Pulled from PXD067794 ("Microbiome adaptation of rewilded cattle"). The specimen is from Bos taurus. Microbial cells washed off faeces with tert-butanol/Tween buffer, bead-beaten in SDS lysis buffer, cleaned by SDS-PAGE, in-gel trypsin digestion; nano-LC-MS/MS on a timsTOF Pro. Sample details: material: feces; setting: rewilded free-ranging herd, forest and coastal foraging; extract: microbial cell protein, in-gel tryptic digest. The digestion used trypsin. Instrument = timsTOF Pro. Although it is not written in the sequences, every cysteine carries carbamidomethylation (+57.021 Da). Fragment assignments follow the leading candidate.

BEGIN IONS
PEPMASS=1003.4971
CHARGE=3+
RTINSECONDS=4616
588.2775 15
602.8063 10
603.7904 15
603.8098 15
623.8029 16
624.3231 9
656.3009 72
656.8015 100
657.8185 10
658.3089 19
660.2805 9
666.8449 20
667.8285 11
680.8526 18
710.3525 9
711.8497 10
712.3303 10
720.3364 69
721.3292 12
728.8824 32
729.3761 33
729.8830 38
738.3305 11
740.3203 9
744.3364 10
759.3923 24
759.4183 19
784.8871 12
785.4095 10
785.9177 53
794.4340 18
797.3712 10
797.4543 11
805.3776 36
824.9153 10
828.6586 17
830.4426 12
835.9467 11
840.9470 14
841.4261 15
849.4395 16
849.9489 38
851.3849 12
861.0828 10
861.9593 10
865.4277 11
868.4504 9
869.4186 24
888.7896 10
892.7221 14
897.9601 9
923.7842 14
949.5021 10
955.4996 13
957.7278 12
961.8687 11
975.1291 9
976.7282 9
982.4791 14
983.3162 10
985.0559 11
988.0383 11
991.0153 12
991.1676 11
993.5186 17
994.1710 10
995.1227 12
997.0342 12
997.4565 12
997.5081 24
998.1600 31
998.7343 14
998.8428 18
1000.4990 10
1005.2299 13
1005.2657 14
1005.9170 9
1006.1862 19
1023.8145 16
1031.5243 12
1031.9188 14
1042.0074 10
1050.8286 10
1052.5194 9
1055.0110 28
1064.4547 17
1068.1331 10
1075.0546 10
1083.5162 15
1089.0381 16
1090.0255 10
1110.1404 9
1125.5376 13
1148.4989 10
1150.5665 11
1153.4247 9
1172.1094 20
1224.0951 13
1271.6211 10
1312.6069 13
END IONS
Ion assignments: -
Candidates, best first: unknown